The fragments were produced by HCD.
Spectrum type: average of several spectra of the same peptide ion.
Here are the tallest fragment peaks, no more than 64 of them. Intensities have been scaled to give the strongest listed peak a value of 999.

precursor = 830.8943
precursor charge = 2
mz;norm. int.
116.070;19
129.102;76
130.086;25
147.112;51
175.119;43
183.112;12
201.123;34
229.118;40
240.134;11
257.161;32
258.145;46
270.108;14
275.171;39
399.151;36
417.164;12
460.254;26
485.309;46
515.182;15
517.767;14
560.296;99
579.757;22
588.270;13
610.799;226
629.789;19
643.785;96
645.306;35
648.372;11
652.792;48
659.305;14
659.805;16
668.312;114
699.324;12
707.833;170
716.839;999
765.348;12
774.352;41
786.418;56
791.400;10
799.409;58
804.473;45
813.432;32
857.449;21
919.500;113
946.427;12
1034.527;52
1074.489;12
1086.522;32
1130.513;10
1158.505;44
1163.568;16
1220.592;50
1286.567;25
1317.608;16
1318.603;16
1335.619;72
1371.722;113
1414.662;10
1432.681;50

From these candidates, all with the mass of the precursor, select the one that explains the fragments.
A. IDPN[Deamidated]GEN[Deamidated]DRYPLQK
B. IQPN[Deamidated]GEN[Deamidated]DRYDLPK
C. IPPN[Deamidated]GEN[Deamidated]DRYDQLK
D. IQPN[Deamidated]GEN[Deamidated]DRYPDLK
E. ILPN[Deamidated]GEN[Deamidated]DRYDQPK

The peptide is IDPN[Deamidated]GEN[Deamidated]DRYPLQK (A). Count of matched b and y ions: 18 for A, 3 for B, 4 for C, 4 for D and 3 for E.

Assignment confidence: 99%
Fragment ions: 147.112 y_1; 275.171 y_2; 485.309 y_4; 648.372 y_5; 804.473 y_6; 919.500 y_7; 460.254 y_7 2+; 1034.527 y_8; 517.767 y_8 2+; 1163.568 y_9; 1220.592 y_10; 610.799 y_10 2+; 1335.619 y_11; 668.312 y_11 2+; 1432.681 y_12; 716.839 y_12 2+; 774.352 y_13 2+; 229.118 b_2; 129.102 y_1-H2O; 130.086 y_1-NH3; 257.161 y_2-H2O; 258.145 y_2-NH3; 1317.608 y_11-H2O; 1318.603 y_11-NH3; 659.305 y_11-H2O 2+; 659.805 y_11-NH3 2+; 1414.662 y_12-H2O; 707.833 y_12-H2O 2+; 765.348 y_13-H2O 2+; 201.123 a_2; 270.108 int. PN[Deamidated]G; 399.151 int. PN[Deamidated]GE